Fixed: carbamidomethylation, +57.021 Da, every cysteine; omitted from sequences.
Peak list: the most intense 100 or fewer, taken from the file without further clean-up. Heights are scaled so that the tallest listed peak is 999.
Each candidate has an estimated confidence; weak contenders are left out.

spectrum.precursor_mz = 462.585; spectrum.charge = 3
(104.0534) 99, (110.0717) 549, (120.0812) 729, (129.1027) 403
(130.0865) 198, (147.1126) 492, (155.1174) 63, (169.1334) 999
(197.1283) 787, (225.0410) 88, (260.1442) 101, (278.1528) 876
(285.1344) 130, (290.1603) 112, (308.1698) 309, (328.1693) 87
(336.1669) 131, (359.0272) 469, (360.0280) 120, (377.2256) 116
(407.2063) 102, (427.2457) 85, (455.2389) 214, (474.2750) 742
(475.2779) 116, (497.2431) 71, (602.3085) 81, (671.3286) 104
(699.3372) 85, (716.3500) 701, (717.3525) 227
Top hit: GLHFFNPVPVMK (99%)
Chemical formula: C67H100N16O14S
Intensity explained: 88%
Cleavages seen: 9 of 11
From protein: Hydroxyacyl-coenzyme A dehydrogenase, mitochondrial (HADH, Q16836)
Location: 168-179
Protein's organism: Homo sapiens
Precursor neutral mass: 1384.733 Da
What each peak is:
* 147.1126 = y1
* 278.1528 = y2
* 377.2256 = y3
* 474.2750 = y4
* 308.1698 = b3
* 455.2389 = b4
* 602.3085 = b5
* 716.3500 = b6
* 407.2063 = b7^2
* 129.1027 = y1-H2O
* 130.0865 = y1-NH3
* 260.1442 = y2-H2O
* 290.1603 = b3-H2O
* 427.2457 = a4
* 169.1334 = internal PV-CO
* 197.1283 = internal PV
* 285.1344 = internal HF
* 328.1693 = internal PVM
* 104.0534 = imm M
* 110.0717 = imm H
* 120.0812 = imm F
* 475.2779 = y4 13C
* 717.3525 = b6 13C

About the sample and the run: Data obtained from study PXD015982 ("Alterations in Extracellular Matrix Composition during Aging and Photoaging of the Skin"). Source species: Homo sapiens. The sample: material: skin, inner arm (sun-protected); extract: cellular fraction (NaCl/CHAPS). The peptides come from proteins digested with trypsin. Instrument used: LTQ Orbitrap Velos.